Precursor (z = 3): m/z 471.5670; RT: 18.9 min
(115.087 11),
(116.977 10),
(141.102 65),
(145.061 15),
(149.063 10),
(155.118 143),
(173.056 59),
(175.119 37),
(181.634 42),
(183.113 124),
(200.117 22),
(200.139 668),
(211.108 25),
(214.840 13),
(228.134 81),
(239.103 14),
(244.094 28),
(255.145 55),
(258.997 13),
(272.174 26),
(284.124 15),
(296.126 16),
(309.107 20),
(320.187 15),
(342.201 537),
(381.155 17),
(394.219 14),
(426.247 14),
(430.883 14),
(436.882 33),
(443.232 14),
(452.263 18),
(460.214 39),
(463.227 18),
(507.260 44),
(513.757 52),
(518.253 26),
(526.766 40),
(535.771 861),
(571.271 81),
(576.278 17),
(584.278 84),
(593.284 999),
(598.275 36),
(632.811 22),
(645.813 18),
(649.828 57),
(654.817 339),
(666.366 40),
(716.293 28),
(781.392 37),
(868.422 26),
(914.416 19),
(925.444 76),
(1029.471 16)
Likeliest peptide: NIDGAGSDGRPTPR
Conf.: 0.99
Could also be: none
Theoretical neutral mass: 1411.6804 Da
Specificity: one end was not made by the enzyme
Peaks accounted for: 145.061 (internal-GS), 173.056 (internal-DG), 175.119 (y1), 200.139 (a2), 211.108 (b2-NH3), 228.134 (b2), 244.094 (internal-DGA), 255.145 (y2-NH3), 272.174 (y2), 342.201 (y6++), 443.232 (y8++), 452.263 (y4-H2O), 463.227 (y9-NH3++), 507.260 (y10++), 526.766 (y11-H2O++), 535.771 (y11++), 571.271 (b12++), 584.278 (y12-H2O++), 593.284 (y12++), 649.828 (y13++), 666.366 (y6-NH3), 781.392 (y7-NH3), 868.422 (y8-NH3), 925.444 (y9-NH3)

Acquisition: The biological material was derived from Arabidopsis thaliana. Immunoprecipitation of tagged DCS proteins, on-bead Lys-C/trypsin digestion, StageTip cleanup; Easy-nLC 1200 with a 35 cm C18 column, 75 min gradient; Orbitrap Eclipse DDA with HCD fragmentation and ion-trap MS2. Sample conditions: genotype: DCS1 overexpression (YFP tag); treatment: immunoprecipitation bait DCS1 (YFP tag). The peptides result from digestion with trypsin. Spectra were acquired by HCD fragmentation.